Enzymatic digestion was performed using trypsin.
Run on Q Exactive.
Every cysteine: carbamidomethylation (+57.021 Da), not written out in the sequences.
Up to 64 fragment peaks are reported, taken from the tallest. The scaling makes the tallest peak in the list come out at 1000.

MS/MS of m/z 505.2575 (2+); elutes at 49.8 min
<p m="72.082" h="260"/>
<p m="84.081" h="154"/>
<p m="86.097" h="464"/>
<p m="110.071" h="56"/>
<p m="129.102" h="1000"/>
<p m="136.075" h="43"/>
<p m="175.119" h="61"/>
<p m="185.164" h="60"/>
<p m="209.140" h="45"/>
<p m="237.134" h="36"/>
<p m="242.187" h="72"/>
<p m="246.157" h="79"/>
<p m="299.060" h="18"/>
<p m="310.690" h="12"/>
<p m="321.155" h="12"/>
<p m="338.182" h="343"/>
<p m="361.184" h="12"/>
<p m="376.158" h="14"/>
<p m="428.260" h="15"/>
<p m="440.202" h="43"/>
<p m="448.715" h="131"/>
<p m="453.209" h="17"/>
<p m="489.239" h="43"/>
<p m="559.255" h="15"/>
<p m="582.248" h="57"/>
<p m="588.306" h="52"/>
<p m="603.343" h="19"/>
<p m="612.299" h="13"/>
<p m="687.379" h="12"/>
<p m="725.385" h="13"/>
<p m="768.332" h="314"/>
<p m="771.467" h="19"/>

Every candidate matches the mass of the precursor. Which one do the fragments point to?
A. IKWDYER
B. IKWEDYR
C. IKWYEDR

Best fit: B
Count the b and y ions that match: 6 for A, 8 for B and 6 for C.

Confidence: 99%
Annotated peaks: immonium K-NH3 84.081 | immonium L/I 86.097 | immonium Y 136.075 | y1+ 175.119 | b2+ 242.187 | y2-NH3+ 321.155 | y2+ 338.182 | y5-NH3++ 376.158 | b3+ 428.260 | y6-NH3++ 440.202 | y6++ 448.715 | y3+ 453.209 | y4+ 582.248 | y5+ 768.332